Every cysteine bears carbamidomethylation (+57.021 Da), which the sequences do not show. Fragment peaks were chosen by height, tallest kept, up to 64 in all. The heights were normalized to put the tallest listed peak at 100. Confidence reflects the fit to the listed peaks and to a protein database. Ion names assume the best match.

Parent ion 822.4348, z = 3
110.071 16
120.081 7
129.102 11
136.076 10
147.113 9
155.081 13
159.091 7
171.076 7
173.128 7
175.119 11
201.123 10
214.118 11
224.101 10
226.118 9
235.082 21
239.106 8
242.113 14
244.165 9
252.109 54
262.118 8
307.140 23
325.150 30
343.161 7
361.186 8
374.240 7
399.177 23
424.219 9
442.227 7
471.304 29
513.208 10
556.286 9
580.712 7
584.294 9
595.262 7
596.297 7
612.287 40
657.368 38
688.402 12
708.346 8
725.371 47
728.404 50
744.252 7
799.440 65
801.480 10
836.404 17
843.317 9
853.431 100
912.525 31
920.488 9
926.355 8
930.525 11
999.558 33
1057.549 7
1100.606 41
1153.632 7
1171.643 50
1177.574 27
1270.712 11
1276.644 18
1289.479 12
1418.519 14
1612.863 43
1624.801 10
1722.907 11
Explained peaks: 853.431 b7 | 799.440 y8 | 252.109 b2 | 728.404 y7 | 1171.643 y12 | 725.371 b6 | 1612.863 y17 | 1100.606 y11 | 612.287 b5 | 657.368 y6 | 999.558 y10 | 912.525 y9 | 471.304 y4 | 1177.574 b11-H2O | 399.177 b3 | 235.082 b2-NH3 | 1276.644 b12-H2O | 836.404 b7-NH3 | 110.071 immonium H | 242.113 internal PGS | 155.081 internal PG | 1722.907 y18-H2O | 1270.712 y13 | 129.102 y1-H2O | 214.118 internal NV | 201.123 internal TV | 224.101 internal PGS-H2O | 584.294 a5 | 244.165 y2 | 147.113 y1 | 226.118 internal QP | 361.186 internal FNV | 262.118 internal FN | 708.346 b6-NH3 | 595.262 b5-NH3 | 120.081 immonium F | 173.128 internal TV-CO | 442.227 internal PGSTV | 1153.632 y12-H2O | 343.161 internal PGST
Ranking:
1) NHFNVIQPGSTVATSLAAGEARPK, 99%
PTMs: none | Formula: C107H173N33O34 | Calculated mass: 2464.2823 Da | Precursor error: +0.1 ppm | Explained intensity: 79% | Backbone bonds with an ion: 16 of 23 | Order not fixed by the main ion series: N1-H2, N4-V5, P8-T11, G19-E20, A21-R22

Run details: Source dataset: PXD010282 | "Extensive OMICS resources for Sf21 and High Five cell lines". The study's record names Spodoptera frugiperda and Trichoplusia ni. Sample details: strain: Sf21; material: cells; extract: tryptic peptides, high pH reversed-phase prefractionated; method: MaxQuant Andromeda peak list, HCD FTMS. Proteins were proteolysed with trypsin. Processing: isotope clusters collapsed and converted to charge 1; other peaks left as measured.